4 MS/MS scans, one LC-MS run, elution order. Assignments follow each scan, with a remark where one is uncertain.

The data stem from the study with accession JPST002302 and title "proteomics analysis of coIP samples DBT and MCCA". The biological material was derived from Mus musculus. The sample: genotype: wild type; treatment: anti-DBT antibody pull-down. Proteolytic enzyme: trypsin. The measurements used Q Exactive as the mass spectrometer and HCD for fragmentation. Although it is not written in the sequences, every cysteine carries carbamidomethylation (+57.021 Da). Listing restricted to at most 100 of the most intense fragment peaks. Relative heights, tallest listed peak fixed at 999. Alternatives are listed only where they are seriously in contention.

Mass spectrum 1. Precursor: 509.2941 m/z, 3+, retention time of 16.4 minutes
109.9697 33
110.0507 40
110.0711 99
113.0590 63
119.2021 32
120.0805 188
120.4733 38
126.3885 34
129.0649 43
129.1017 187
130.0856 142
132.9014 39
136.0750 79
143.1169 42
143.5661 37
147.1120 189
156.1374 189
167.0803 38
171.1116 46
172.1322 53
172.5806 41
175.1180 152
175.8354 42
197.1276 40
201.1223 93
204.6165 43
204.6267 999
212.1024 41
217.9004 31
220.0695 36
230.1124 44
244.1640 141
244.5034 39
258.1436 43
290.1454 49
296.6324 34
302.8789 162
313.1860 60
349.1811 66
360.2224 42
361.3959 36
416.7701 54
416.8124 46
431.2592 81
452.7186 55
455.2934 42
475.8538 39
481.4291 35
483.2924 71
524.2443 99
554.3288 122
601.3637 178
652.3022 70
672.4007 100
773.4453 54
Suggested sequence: [Delta:H(2)C(2)]-KGTGIAAQTAGIAAAAK (confidence 0.60); or something else (confidence 0.40)
Interpreted peaks: [(147.11, "y1"), (360.22, "y4"), (431.26, "y5"), (601.36, "y7"), (672.40, "y8"), (773.45, "y9"), (313.19, "b3"), (483.29, "b5"), (554.33, "b6"), (129.10, "y1-H2O"), (130.09, "y1-NH3"), (201.12, "y2-NH3"), (455.29, "a5"), (212.10, "TAG-H2O internal"), (230.11, "TAG internal")]

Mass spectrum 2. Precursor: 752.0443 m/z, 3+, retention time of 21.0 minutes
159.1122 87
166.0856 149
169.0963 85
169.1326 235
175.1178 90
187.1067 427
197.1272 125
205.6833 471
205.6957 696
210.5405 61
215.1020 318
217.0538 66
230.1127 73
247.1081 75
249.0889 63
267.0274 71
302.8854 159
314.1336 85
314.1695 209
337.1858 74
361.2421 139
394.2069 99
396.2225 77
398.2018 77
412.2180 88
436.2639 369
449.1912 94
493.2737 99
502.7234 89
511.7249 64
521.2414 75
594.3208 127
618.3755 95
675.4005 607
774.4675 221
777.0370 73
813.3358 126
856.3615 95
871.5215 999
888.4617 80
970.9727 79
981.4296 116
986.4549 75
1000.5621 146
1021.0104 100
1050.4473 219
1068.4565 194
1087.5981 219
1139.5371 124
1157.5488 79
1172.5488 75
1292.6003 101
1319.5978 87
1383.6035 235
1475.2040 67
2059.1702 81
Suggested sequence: unknown

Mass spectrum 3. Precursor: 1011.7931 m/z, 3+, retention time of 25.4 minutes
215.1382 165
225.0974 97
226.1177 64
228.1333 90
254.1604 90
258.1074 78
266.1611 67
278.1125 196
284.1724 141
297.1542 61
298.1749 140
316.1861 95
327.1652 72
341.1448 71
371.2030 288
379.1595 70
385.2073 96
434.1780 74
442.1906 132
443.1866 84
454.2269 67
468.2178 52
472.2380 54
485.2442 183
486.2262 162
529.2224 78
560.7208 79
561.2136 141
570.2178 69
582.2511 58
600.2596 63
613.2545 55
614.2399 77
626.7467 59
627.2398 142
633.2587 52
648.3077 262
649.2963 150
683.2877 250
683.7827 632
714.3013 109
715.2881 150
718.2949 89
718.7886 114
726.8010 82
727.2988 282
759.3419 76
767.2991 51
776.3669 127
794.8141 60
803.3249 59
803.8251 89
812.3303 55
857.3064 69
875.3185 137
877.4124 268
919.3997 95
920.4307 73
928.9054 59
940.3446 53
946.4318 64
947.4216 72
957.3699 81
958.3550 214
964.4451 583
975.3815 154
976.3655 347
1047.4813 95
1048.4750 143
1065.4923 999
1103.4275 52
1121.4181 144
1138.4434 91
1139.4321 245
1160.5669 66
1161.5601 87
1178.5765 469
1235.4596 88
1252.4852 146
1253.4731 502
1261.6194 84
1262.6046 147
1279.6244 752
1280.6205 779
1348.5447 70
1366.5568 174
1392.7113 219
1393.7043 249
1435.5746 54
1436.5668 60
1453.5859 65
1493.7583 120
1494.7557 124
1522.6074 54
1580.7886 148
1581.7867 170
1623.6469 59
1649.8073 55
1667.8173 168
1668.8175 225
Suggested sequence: PTQN[Deamidated]SADCTYNLSSTLTLTSTQYNSHK (confidence 0.50); or TPQN[Deamidated]SADCTYNLSSTLTLTSTQYNSHK (confidence 0.20); or something else (confidence 0.30)
These differ by one swap of neighbours.
Interpreted peaks (top candidate): [(284.17, "y2"), (371.20, "y3"), (485.24, "y4"), (648.31, "y5"), (776.37, "y6"), (877.41, "y7"), (964.45, "y8"), (1065.49, "y9"), (1178.58, "y10"), (1279.62, "y11"), (1392.71, "y12"), (1493.76, "y13"), (1580.79, "y14"), (1667.82, "y15"), (327.17, "b3"), (442.19, "b4"), (529.22, "b5"), (600.26, "b6"), (715.29, "b7"), (875.32, "b8"), (976.37, "b9"), (1139.43, "b10"), (1253.47, "b11"), (1366.56, "b12"), (1453.59, "b13"), (266.16, "y2-H2O"), (468.22, "y4-NH3"), (759.34, "y6-NH3"), (946.43, "y8-H2O"), (947.42, "y8-NH3"), (1047.48, "y9-H2O"), (1048.48, "y9-NH3"), (1160.57, "y10-H2O"), (1161.56, "y10-NH3"), (1261.62, "y11-H2O"), (1262.60, "y11-NH3"), (1649.81, "y15-H2O"), (582.25, "b6-H2O"), (857.31, "b8-H2O"), (958.36, "b9-H2O"), (1121.42, "b10-H2O"), (1235.46, "b11-H2O"), (1348.54, "b12-H2O"), (1435.57, "b13-H2O"), (1436.57, "b13-NH3"), (1522.61, "b14-H2O"), (1623.65, "b15-H2O"), (215.14, "TL internal"), (225.10, "SH internal"), (228.13, "NL internal"), (278.11, "YN internal"), (298.17, "TLT-H2O internal"), (316.19, "TLT internal"), (379.16, "TYN internal"), (1280.62, "y11 M+1"), (1393.70, "y12 M+1"), (1494.76, "y13 M+1"), (1581.79, "y14 M+1"), (1668.82, "y15 M+1")]

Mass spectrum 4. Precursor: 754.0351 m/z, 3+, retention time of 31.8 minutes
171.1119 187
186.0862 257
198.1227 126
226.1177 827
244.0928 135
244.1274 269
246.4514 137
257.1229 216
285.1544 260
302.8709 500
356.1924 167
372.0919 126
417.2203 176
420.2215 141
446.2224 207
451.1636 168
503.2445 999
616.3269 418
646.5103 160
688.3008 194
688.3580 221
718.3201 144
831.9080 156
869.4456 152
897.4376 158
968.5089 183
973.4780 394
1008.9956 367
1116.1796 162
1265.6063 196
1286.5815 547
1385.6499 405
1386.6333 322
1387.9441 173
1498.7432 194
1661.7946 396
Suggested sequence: GSVAGGAVYLVYDQELLGPSDK plus a sodium ion in place of a proton (+21.982 Da), site not determined (confidence 0.40); or something else (confidence 0.60)
Interpreted peaks: [(446.22, "y4"), (503.24, "y5"), (616.33, "y6"), (1286.58, "y11"), (1385.65, "y12"), (1498.74, "y13"), (1661.79, "y14"), (973.48, "y18++"), (1009.00, "y19++"), (244.13, "b3"), (968.51, "y9-H2O"), (226.12, "b3-H2O"), (171.11, "VA internal"), (186.09, "AGG internal"), (257.12, "AGGA internal"), (285.15, "VAGG internal")]